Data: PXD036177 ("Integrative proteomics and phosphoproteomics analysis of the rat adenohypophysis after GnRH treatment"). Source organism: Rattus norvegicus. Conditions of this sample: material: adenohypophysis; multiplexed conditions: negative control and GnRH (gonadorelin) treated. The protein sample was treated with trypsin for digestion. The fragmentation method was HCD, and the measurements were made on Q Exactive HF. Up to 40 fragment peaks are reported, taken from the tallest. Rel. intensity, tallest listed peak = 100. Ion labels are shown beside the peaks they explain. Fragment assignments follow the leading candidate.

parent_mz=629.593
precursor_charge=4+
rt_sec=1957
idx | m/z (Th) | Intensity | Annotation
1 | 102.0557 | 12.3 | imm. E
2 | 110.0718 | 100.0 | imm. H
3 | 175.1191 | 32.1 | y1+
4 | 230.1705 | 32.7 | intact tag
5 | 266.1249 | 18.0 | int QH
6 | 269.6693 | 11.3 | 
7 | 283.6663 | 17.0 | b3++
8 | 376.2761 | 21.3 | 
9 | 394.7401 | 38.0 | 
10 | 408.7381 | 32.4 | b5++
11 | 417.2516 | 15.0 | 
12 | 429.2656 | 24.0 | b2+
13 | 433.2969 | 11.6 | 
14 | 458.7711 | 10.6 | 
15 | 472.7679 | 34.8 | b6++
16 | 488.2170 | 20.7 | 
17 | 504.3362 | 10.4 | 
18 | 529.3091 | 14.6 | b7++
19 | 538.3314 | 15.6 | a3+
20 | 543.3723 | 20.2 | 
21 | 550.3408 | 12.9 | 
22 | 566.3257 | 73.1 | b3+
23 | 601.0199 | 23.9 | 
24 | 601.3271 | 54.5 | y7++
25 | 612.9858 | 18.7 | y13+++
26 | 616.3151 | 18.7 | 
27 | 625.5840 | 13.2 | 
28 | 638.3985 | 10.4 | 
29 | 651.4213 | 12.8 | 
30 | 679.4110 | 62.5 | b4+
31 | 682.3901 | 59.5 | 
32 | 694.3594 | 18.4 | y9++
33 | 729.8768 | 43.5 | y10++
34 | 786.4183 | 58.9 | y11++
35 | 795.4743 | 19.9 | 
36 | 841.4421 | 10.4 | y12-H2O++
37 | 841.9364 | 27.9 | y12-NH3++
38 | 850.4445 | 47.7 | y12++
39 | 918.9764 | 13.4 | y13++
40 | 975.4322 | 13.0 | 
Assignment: [+229.1629]-AQHLHQLAADTYK[+229.1629]EFER
Conf.: near certain, 99%
Competing matches: none
Modified residues: a TMT 6/10/11-plex tag on the N-terminus and a TMT 6/10/11-plex tag on K13; Monoisotopic mass: 2514.3385 Da; Intensity explained: 69%; Cleavages seen: 9 of 16; Observed mass: 2514.343 Da